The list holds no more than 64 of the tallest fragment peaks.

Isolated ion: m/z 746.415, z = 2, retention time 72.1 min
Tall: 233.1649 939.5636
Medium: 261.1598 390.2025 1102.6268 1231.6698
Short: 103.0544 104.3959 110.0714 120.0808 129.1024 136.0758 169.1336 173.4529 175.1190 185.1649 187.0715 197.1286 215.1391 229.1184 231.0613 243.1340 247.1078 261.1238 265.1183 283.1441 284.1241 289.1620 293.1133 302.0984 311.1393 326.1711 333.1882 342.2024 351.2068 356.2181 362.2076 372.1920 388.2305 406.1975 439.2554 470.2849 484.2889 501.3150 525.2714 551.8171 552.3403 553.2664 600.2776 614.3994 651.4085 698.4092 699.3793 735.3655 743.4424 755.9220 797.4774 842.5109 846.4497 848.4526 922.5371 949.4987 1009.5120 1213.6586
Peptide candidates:
- FIEYPVEILVNR (very high, 99%)
Mods: none; Calculated monoisotopic mass: 1490.8133 Da; Share of listed intensity explained: 90%; Cleavages seen: 10 of 11; Order not fixed by the main ion series: F1-I2
Labelled peaks: 175.12 -> y1, 289.16 -> y2, 388.23 -> y3, 501.32 -> y4, 614.40 -> y5, 743.44 -> y6, 842.51 -> y7, 939.56 -> y8, 470.28 -> y8++, 1102.63 -> y9, 551.82 -> y9++, 1231.67 -> y10, 261.16 -> b2, 390.20 -> b3, 553.27 -> b4, 484.29 -> y4-NH3, 922.54 -> y8-NH3, 1213.66 -> y10-H2O, 372.19 -> b3-H2O, 233.16 -> a2, 362.21 -> a3, 525.27 -> a4, 169.13 -> int PV-CO, 197.13 -> int PV, 215.14 -> int IE-CO, 229.12 -> int VE, 243.13 -> int IE, 261.12 -> int YP, 265.12 -> int EY-CO, 293.11 -> int EY, 326.17 -> int PVE, 342.20 -> int VEI, 356.22 -> int EIL, 406.20 -> int IEY, 439.26 -> int PVEI, 552.34 -> int PVEIL, 651.41 -> int PVEILV, 120.08 -> F immonium, 136.08 -> Y immonium

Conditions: The study's record names Sulfurospirillum multivorans and Sulfurospirillum cavolei NBRC 109482. Conditions of this sample: material: cells; extract: crude extract, short SDS gel cleanup. Cleavage enzyme: trypsin. Precursors were fragmented using HCD; instrument: Orbitrap Fusion.